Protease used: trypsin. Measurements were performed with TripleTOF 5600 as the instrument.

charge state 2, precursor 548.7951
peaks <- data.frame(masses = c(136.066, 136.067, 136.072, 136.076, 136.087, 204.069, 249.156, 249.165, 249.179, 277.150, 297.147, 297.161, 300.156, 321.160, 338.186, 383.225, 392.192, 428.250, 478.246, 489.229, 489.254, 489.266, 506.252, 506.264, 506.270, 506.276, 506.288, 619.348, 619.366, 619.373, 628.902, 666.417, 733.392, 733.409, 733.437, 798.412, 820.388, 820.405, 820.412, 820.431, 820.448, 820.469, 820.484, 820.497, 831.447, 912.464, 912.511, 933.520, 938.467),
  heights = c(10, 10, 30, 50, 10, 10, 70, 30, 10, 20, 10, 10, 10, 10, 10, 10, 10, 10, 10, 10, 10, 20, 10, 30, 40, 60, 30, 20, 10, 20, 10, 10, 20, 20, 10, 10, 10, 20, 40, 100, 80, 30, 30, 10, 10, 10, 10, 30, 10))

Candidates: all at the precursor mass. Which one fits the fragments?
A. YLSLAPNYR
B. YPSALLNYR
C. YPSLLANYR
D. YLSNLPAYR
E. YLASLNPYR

D, YLSNLPAYR.

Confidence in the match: firm
Assignments: 136.076 -> immonium Y, 249.156 -> a2, 277.150 -> b2, 321.160 -> y2-17, 338.186 -> y2, 392.192 -> y3-17, 428.250 -> internal LSNL, 489.254 -> y4-17, 506.270 -> y4, 619.348 -> y5, 733.392 -> y6, 820.431 -> y7, 933.520 -> y8